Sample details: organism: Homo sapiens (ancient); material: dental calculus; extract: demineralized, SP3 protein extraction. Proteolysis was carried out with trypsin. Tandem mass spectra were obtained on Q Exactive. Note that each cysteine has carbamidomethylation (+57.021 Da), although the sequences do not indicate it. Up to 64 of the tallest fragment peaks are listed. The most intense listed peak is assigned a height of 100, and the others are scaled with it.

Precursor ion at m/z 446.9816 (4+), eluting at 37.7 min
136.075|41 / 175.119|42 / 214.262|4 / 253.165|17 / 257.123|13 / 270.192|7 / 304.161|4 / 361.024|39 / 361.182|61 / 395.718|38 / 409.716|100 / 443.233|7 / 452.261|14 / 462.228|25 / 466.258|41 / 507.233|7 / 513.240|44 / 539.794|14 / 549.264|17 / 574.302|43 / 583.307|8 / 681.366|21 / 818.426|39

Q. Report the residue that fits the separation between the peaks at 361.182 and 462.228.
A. The two peaks differ by 101.046; this matches threonine (T), residue mass 101.048.

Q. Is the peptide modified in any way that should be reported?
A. Yes, the peptide bears deamidation on Q15.

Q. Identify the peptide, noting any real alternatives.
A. IRPGQEHIFSASTGQ[+0.9840]R (prob. 98%)

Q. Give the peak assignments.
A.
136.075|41 none / 175.119|42 y1 / 214.262|4 none / 253.165|17 b2-NH3 / 257.123|13 none / 270.192|7 b2 / 304.161|4 y2 / 361.024|39 none / 361.182|61 y3 / 395.718|38 none / 409.716|100 b7 2+ / 443.233|7 none / 452.261|14 none / 462.228|25 y4 / 466.258|41 b8 2+ / 507.233|7 none / 513.240|44 none / 539.794|14 b9 2+ / 549.264|17 y5 / 574.302|43 b10-H2O 2+ / 583.307|8 b10 2+ / 681.366|21 b6 / 818.426|39 b7